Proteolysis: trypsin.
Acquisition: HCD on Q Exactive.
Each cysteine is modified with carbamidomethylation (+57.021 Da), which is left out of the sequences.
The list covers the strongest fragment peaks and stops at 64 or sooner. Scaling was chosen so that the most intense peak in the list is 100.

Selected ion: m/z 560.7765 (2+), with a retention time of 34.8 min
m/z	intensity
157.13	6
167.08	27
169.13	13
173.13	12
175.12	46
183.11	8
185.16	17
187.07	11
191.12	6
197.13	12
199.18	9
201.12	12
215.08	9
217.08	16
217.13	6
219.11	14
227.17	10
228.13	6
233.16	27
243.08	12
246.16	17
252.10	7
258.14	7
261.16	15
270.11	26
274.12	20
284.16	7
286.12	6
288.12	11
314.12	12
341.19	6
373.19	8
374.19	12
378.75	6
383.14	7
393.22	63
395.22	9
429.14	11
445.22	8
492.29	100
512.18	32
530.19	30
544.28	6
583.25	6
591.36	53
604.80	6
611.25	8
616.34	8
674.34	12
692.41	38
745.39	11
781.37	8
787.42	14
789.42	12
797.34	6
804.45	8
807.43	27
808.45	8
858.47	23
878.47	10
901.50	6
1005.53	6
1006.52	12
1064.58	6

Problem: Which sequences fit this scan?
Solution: [Gln->pyro-Glu]-QMADTVVFAR (confidence 99%)

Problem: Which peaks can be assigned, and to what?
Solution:
y1 175.12
y2 246.16
y3 393.22
y4 492.29
y5 591.36
y6 692.41
y7 807.43
y8 878.47
b2 243.08
b3 314.12
b4 429.14
b5 530.19
y7-H2O 789.42
y7-H2O++ 395.22
b5-H2O 512.18
b6-H2O 611.25
a2 215.08
a3 286.12
internal TV-CO 173.13
internal TV-H2O 183.11
internal AD 187.07
internal FA-CO 191.12
internal TV 201.12
internal DT 217.08
internal FA 219.11
internal ADT-H2O 270.11
internal ADT 288.12